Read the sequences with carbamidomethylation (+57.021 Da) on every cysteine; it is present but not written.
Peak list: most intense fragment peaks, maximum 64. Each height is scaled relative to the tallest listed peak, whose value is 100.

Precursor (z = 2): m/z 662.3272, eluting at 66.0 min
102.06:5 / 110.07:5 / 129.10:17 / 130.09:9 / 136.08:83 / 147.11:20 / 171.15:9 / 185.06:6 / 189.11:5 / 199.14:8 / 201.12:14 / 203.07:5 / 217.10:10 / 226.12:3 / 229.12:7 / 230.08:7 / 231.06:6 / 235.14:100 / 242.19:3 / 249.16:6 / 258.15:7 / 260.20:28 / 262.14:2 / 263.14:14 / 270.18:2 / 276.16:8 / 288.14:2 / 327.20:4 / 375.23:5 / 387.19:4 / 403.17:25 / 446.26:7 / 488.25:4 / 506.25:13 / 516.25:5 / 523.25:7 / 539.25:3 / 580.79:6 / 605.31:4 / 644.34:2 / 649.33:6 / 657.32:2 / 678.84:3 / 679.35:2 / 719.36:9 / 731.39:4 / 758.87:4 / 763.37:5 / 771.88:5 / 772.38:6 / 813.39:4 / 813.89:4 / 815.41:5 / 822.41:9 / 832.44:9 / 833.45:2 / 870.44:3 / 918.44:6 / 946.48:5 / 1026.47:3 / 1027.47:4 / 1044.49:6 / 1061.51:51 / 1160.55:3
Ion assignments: 147.11 is y1 +K, 276.16 is y2 +E, 506.25 is y4 +TE, 605.31 is y5 +V, 719.36 is y6 +N, 832.44 is y7 +L, 946.48 is y8 +N, 1061.51 is y9 +N[Deamidated], 580.79 is y10 2+ +V, 263.14 is b2 +YV, 129.10 is y1-H2O, 130.09 is y1-NH3, 258.15 is y2-H2O, 387.19 is y3-H2O, 815.41 is y7-NH3, 1044.49 is y9-NH3, 235.14 is a2, 201.12 is int(VT), 230.08 is int(N[Deamidated]N), 327.20 is int(LNV), 102.06 is immonium E, 136.08 is immonium Y
Match: YVN[Deamidated]NLNVTEEK - 90%; or YVNN[Deamidated]LNVTEEK - 5%
Formula: C57H90N14O22
Calculated monoisotopic mass: 1322.6354 Da
Explained intensity: 62%
Bonds covered: 9 of 10
From protein: Superoxide dismutase [Mn], mitochondrial (SOD2, P04179)
Protein's organism: Homo sapiens
Observed mass: 1322.640 Da
Stretches of unproven order: T8-E9

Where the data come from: The analysed material came from Homo sapiens. Sample conditions: method: Q Exactive, LC-MS/MS. Fragmentation used: HCD.